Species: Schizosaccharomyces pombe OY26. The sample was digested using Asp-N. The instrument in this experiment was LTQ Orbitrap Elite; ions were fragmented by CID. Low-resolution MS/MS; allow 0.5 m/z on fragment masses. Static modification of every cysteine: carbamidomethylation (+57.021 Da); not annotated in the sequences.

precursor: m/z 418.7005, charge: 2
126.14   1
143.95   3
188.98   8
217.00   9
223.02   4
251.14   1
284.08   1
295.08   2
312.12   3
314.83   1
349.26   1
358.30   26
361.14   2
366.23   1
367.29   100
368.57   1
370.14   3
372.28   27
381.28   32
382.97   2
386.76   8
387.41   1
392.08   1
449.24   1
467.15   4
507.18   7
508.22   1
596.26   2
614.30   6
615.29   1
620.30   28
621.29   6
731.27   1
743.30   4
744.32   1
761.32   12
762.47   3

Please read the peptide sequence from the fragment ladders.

Neutral mass 835.386 Da (precursor m/z 418.7005, 2+).

The y-ion series, read from the C-terminus, with a start of 19.018 (water plus a proton):
y2 223.02: +204.00 = a gap, perhaps F + G, or G + M(+15.99)
y3 370.14: +147.12 = F
y4 507.18: +137.04 = H
y5 620.30: +113.12 = L/I
From the last y ion to the whole peptide (MH+): 216.09 = a gap, perhaps D + T, or E + S

Series: b; read from: N-terminus; start: a proton (1.007):
b2 217.00: +215.99 = a gap, perhaps D + T, or E + S
b4 467.15: +250.15 = a gap, perhaps H + L/I, or S + Y
b5 614.30: +147.15 = F
b6 761.32: +147.02 = F
The whole peptide (MH+ - H2O) lies 57.06 above the last b ion, matching G

Reading, N- to C-terminus: <215.99>LHFFG (unresolved stretches are given as masses). I and L are not distinguished.

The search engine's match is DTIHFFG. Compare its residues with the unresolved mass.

DT weighs 216.075, for the gap of 215.99.
The peptide's calculated mass is 835.386 Da.

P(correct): 99%
Fragment annotation:
188.98 a2
217.00 b2
223.02 y2
312.12 b3-H2O
370.14 y3
372.28 b6-H2O^2
381.28 b6^2
467.15 b4
507.18 y4
508.22 y4+i
596.26 b5-H2O
614.30 b5
615.29 b5+i
620.30 y5
621.29 y5+i
743.30 b6-H2O
744.32 b6-H2O+i
761.32 b6
762.47 b6+i